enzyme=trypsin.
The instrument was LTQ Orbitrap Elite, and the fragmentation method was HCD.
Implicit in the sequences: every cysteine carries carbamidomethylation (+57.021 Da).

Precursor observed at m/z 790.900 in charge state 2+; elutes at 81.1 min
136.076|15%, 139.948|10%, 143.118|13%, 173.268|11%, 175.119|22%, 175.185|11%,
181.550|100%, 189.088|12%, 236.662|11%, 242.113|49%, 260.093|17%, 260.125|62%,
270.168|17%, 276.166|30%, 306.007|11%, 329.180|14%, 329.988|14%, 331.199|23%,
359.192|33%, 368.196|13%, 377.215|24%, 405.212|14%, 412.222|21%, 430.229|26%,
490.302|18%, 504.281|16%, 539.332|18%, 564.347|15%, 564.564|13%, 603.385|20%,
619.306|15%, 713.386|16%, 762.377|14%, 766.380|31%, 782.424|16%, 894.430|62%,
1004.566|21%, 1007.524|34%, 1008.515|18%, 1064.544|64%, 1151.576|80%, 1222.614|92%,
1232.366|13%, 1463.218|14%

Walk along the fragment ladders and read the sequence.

The 2+ precursor at m/z 790.900 corresponds to a neutral mass of 1579.785 Da.

With water plus a proton (19.018) as the starting point, the y ladder from the C-terminus reads:
y1 175.119: +156.101 = R
y2 276.166: +101.047 = T
y3 405.212: +129.046 = E
y4 504.281: +99.069 = V
y5 619.306: +115.025 = D
y6 766.380: +147.074 = F
y7 894.430: +128.050 = Q
y8 1007.524: +113.094 = L/I
y9 1064.544: +57.020 = G
y10 1151.576: +87.032 = S
y11 1222.614: +71.038 = A
From the final y ion to the whole peptide (MH+): 358.18 = residues left unassigned

b-ion ladder, read starting at the N-terminus, from a single proton (1.007):
b2 189.088: +188.081 = maybe G + M, or S + T; order not shown
b3 260.125: +71.037 = A
b4 359.192: +99.067 = V
b5 430.229: +71.037 = A

That gives [188.081 Da]AVASGLQFDVETR; these steps do not settle the rest. I and L are not distinguished.

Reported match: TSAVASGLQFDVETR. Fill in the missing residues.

TS weighs 188.080, for the gap of 188.081.
Its calculated mass is 1579.784 Da, and the precursor gives 1579.785.

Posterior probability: 99%
Identified fragments:
* 175.119 = y1
* 189.088 = b2
* 242.113 = b3-H2O
* 260.125 = b3
* 276.166 = y2
* 331.199 = a4
* 359.192 = b4
* 405.212 = y3
* 412.222 = b5-H2O
* 430.229 = b5
* 504.281 = y4
* 619.306 = y5
* 766.380 = y6
* 894.430 = y7
* 1007.524 = y8
* 1064.544 = y9
* 1151.576 = y10
* 1222.614 = y11